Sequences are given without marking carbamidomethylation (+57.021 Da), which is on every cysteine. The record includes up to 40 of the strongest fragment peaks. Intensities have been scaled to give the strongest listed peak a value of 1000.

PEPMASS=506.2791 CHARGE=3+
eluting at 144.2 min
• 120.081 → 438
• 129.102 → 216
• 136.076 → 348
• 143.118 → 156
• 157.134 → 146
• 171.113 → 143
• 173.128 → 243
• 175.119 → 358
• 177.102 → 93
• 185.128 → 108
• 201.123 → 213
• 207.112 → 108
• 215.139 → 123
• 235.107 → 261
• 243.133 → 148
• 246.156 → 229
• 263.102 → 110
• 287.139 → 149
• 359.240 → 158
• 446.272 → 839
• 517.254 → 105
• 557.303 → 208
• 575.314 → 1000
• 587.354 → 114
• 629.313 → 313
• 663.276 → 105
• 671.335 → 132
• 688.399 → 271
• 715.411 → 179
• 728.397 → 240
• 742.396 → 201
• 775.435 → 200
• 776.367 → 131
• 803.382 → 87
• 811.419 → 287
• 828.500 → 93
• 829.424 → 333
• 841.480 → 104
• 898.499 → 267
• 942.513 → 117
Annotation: 175.119 y1+ +R, 246.156 y2+ +A, 359.240 y3+ +I, 446.272 y4+ +S, 575.314 y5+ +E, 688.399 y6+ +L, 775.435 y7+ +S, 629.313 b5+, 742.396 b6+ +L, 829.424 b7+ +S, 942.513 b8+ +L, 557.303 y5-H2O+, 811.419 b7-H2O+, 157.134 int(IA-CO), 173.128 int(LS-CO), 185.128 int(IA), 201.123 int(LS), 215.139 int(LE-CO), 243.133 int(LE)
Sequence: KLEEELSLESIAR
Probability correct: 0.99
Modifications: none | Molecular formula: C65H113N17O24 | Matched intensity: 61% | Bond coverage: 8 of 12 | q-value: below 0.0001 | Observed mass: 1515.815 Da

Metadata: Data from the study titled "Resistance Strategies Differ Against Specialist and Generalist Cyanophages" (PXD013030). The proteins underwent trypsin digestion. Note that the data were acquired on Q Exactive with HCD fragmentation.